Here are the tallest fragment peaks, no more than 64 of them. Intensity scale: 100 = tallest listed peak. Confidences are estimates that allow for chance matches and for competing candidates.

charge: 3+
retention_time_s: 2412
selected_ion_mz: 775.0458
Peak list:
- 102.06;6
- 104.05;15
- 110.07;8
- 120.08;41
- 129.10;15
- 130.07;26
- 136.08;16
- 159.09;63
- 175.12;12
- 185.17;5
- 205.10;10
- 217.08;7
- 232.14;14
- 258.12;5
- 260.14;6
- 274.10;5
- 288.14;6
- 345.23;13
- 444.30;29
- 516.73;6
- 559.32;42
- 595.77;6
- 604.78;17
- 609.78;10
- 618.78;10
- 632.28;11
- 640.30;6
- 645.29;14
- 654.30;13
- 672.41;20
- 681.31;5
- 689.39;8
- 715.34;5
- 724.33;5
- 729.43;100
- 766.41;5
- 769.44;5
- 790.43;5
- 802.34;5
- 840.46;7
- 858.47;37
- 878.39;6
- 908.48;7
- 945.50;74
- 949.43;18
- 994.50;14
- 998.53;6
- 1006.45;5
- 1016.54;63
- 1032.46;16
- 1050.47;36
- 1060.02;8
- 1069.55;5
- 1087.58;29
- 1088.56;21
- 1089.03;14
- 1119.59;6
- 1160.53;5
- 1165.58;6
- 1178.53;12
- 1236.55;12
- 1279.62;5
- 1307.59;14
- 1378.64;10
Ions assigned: 175.12 y1 +R, 232.14 y2 +G, 345.23 y3 +L, 444.30 y4 +V, 559.32 y5 +D, 672.41 y6 +I, 729.43 y7 +G, 858.47 y8 +E, 945.50 y9 +S, 1016.54 y10 +A, 1087.58 y11 +A, 908.48 y17^2, 994.50 y19^2 +GD, 1060.02 y20^2 +M, 205.10 b2 +FG, 878.39 b8, 949.43 b9 +A, 1050.47 b10 +T, 1236.55 b11 +W, 618.78 b11^2, 1307.59 b12 +A, 654.30 b12^2, 1378.64 b13 +A, 840.46 y8-H2O, 998.53 y10-H2O, 1032.46 b10-H2O, 516.73 b10-H2O^2, 609.78 b11-H2O^2, 645.29 b12-H2O^2, 724.33 b14-H2O^2, 217.08 int SE, 258.12 int WA, 260.14 int TW-CO, 274.10 int SEG, 288.14 int TW, 102.06 immonium E, 104.05 immonium M, 120.08 immonium F, 159.09 immonium W
Best hit: FGMGDDRVATWAASEGIDVLGR
Certainty: 99%
Next best: n/a
Molecular formula: C100H155N29O33S | Theoretical neutral mass: 2322.1063 Da | Mass error: +4.0 ppm | Protein: Iron-sulfur cluster-binding/ATPase domain protein (DVU_2104, Q72A93) | Protein positions: 238-259 | Measured neutral mass: 2322.116 Da

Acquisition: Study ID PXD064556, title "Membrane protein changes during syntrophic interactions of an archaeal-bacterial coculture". Species in the dataset: Nitratidesulfovibrio vulgaris str. Hildenborough and Methanococcus maripaludis S2. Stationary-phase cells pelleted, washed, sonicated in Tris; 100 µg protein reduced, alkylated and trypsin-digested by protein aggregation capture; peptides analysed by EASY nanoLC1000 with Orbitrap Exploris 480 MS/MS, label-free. The sample: material: whole cells; medium: CCMA medium, anaerobic, 37 °C; time: stationary phase. The protease used was trypsin. Spectra were recorded on Orbitrap Exploris 480 using HCD fragmentation.